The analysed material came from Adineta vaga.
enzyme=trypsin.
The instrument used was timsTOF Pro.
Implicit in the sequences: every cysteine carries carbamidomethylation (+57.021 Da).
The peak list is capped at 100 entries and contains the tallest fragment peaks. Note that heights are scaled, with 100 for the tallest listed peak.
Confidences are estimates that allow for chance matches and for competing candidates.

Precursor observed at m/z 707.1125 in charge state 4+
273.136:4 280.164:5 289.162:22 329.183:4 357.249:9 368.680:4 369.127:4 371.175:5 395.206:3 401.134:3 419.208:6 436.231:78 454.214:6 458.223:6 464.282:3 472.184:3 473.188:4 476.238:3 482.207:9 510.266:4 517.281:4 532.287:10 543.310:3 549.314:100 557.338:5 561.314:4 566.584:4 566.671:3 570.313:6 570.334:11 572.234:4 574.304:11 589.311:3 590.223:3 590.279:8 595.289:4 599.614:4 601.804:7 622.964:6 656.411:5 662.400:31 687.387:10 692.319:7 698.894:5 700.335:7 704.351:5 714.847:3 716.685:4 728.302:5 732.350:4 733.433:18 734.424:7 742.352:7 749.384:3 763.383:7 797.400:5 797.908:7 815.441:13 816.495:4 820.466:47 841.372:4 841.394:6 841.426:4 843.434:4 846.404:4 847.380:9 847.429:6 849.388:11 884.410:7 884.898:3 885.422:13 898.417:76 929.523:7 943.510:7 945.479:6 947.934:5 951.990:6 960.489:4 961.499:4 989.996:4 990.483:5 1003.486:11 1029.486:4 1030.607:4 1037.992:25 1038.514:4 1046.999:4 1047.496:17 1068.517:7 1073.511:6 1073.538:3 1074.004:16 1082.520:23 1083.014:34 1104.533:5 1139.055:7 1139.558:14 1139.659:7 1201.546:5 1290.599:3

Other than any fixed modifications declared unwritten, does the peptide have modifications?
Yes. Modification(s): cyclisation to pyroglutamate on the N-terminus.

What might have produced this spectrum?
(-17.03)-QCPIIHDKWEHPDGVPISAIIFGGR, probability 99%

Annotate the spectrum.
289.162 = y3 | 369.127 = b3 | 371.175 = int CPI | 419.208 = y4-NH3 | 436.231 = y4 | 454.214 = a4 | 482.207 = b4 | 532.287 = y5-NH3 | 549.314 = y5 | 595.289 = b5 | 662.400 = y6 | 704.351 = a6 | 732.350 = b6 | 733.433 = y7 | 797.400 = b21 3+ | 820.466 = y8 | 847.380 = b7 | 898.417 = b15 2+ | 1003.486 = b17 2+ | 1030.607 = y10 | 1037.992 = b18-H2O 2+ | 1046.999 = b18 2+ | 1073.511 = b19-H2O 2+ | 1074.004 = b19-NH3 2+ | 1082.520 = b19 2+ | 1083.014 = b19 2+ M+1 | 1139.055 = b20 2+ | 1139.558 = b20 2+ M+1 | 1290.599 = b10